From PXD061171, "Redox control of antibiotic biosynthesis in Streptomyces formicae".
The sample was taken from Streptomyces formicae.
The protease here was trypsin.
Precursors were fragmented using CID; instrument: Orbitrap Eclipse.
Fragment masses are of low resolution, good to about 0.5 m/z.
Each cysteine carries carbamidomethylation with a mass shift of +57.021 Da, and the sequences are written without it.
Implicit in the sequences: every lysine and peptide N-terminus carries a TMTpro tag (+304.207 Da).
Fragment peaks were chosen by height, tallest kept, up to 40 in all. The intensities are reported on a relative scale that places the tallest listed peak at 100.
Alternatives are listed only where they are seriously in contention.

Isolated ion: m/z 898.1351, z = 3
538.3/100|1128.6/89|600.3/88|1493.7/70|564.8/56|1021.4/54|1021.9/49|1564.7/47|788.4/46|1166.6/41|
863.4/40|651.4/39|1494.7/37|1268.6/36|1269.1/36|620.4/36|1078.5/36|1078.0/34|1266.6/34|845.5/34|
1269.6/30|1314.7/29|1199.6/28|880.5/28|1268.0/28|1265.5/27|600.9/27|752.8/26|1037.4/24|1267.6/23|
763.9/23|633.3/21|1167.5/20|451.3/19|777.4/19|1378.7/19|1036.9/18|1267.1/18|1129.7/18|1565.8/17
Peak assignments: y1 +K at 451.3, y2 +S at 538.3, y3 +I at 651.4, y4 +H at 788.4, y5 +G at 845.5, y8 +PDA at 1128.6, y8++ at 564.8, y9 +A at 1199.6, y9++ at 600.3, y10 +D at 1314.7, y18++ at 1037.4, b3 +VTD at 620.4, b6 +GGE at 863.4, b9 +STD at 1166.6, b10 +V at 1265.5, b11 +I at 1378.7, b12 +D at 1493.7, b13 +A at 1564.7, b18++ at 1021.4, b19++ +I at 1078.5, b10++ or y3-H2O at 633.3, y12++ or y20+++ at 763.9, y8 isotope at 1129.7, b9 isotope at 1167.5, b12 isotope at 1494.7, b13 isotope at 1565.8
Leading candidate: VTDGGESTDVIDAPDAGHISK, 0.99
Modifications: only the fixed ones | Molecular formula: C102[13C]14H188N26[15N]4O42 | Calculated monoisotopic mass: 2691.3848 Da | Explained intensity: 72% | Bond coverage: 12 of 20 | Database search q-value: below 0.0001 | Species: Streptomyces formicae | Observed mass: 2691.383 Da | Residues whose order the peaks leave open: V1-D3, G4-E6, S7-D9, P14-A16